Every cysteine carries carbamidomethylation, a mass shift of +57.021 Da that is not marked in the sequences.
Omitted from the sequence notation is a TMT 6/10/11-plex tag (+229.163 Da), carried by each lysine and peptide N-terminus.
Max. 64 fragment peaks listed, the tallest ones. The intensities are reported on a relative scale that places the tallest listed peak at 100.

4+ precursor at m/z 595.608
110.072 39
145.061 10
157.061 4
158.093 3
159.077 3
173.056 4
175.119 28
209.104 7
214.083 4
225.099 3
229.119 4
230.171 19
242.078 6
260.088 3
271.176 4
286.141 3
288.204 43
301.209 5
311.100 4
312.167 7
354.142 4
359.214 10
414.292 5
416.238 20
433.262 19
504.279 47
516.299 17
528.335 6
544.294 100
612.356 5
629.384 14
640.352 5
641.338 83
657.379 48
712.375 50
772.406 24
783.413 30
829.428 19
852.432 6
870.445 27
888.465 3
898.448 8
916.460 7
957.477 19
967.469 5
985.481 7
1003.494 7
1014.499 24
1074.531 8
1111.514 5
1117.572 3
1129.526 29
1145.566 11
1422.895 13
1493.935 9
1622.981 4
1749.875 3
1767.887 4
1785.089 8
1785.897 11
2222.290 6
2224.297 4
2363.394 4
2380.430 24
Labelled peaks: {"y1 +R": 175.119, "y8": 1422.895, "y9 +A": 1493.935, "y10 +E": 1622.981, "b1 +A": 301.209, "b2 +I": 414.292, "b3 +N": 528.335, "b4 +T": 629.384, "y1-17": 158.093, "b4-17": 612.356, "imm(H)": 110.072, "whole tag": 230.171}
Suggested sequence: AINTQEAPVKEKHAR - probable
Formula: C96[13C]12H182N27[15N]3O29
Share of listed intensity explained: 16%
Backbone bonds with an ion: 8 of 14
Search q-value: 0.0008

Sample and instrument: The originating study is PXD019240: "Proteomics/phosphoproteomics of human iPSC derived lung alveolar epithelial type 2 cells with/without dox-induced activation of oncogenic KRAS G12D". The sample comes from Homo sapiens. The proteins were cleaved with trypsin. Spectra were acquired on Q Exactive HF-X. Processing: isotope clusters collapsed and converted to charge 1; other peaks left as measured.